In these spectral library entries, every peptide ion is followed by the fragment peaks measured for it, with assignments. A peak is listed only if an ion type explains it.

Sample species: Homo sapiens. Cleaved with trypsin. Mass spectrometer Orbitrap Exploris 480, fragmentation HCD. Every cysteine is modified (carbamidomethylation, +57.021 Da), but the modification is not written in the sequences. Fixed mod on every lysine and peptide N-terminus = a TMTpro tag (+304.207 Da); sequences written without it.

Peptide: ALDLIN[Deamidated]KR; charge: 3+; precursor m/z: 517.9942
m/z 158.092 I 3 (y1-NH3)
m/z 175.119 I 23 (y1)
m/z 304.213 I 100 (y2++)
m/z 348.256 I 3 (a1)
m/z 353.213 I 3 (y3-NH3++)
m/z 361.727 I 28 (y3++)
m/z 376.251 I 12 (b1)
m/z 474.810 I 23 (y5++)
m/z 489.334 I 8 (b2)
m/z 590.394 I 5 (y2-NH3)
m/z 604.361 I 50 (b3)
m/z 607.419 I 19 (y2)
m/z 689.447 I 4 (a4)
m/z 705.420 I 6 (y3-NH3)
m/z 717.445 I 26 (b4)
m/z 722.446 I 6 (y3)
m/z 830.529 I 10 (b5)
m/z 945.555 I 23 (b6)
Assignment confidence: confident, 99%